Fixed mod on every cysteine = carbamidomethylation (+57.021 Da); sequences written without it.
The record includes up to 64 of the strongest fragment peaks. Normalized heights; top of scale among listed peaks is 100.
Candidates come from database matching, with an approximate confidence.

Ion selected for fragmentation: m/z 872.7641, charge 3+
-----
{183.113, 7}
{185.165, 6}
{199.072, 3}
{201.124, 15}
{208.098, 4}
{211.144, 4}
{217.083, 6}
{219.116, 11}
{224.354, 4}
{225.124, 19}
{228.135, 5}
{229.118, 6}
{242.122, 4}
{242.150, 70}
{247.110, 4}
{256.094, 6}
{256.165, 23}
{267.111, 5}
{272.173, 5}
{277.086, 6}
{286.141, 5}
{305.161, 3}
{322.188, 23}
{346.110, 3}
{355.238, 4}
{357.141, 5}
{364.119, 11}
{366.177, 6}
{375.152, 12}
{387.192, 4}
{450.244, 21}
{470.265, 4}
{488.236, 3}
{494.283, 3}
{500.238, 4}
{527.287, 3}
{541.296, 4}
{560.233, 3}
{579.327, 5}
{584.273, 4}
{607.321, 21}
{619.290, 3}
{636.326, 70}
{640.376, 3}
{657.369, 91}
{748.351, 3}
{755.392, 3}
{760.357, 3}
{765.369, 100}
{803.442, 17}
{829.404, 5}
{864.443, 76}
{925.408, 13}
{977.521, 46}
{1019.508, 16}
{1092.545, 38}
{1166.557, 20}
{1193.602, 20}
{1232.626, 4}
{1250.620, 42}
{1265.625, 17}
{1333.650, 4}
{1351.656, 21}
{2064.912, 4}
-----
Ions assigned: 322.188 [y2 +FR]; 450.244 [y3 +Q]; 636.326 [y4 +W]; 765.369 [y5 +E]; 864.443 [y6 +V]; 977.521 [y7 +L]; 1092.545 [y8 +D]; 1193.602 [y9 +T]; 1250.620 [y10 +G]; 1351.656 [y11 +T]; 242.150 [b2 +LQ]; 470.265 [b4 +VE]; 607.321 [b5 +H]; 803.442 [b7 +PV]; 1019.508 [b9 +SE]; 1166.557 [b10 +M[Oxidation]]; 1265.625 [b11 +V]; 305.161 [y2-NH3]; 619.290 [y4-NH3]; 748.351 [y5-NH3]; 1232.626 [y10-H2O]; 1333.650 [y11-H2O]; 225.124 [b2-NH3]; 579.327 [a5]; 183.113 [internal-VT-H2O]; 199.072 [internal-SE-H2O]; 201.124 [internal-VT]; 217.083 [internal-SE]; 219.116 [internal-M[Oxidation]V-CO]; 228.135 [internal-QV]; 229.118 [internal-VE]; 247.110 [internal-M[Oxidation]V]; 267.111 [internal-EH]; 277.086 [internal-EM[Oxidation]]; 346.110 [internal-SEM[Oxidation]-H2O]; 364.119 [internal-SEM[Oxidation]]; 366.177 [internal-VEH]; 375.152 [internal-TGTD]
Best candidate: LQVEHPVSEM[Oxidation]VTGTDLVEWQFR - 99%
PTMs: oxidation on M10; Elemental formula: C116H178N30O37S; Monoisotopic mass: 2615.2690 Da; Share of listed intensity explained: 78%; Bonds covered: 16 of 21; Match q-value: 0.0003; Protein: Uncharacterized protein (SMACR_01282, A0A8S8ZXI4); Position in protein: 344-365; Organism: Sordaria macrospora; Observed mass: 2615.270 Da

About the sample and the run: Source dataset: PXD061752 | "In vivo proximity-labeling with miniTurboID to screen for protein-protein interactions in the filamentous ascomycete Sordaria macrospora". This one is from Sordaria macrospora. The sample: material: mycelium, biotin affinity-enriched proteins; medium: Biomalt maize medium. Enzyme used for proteolysis: trypsin. Instrument | Q Exactive HF. Fragment peaks have been charge-reduced to 1+ wherever their charge could be determined.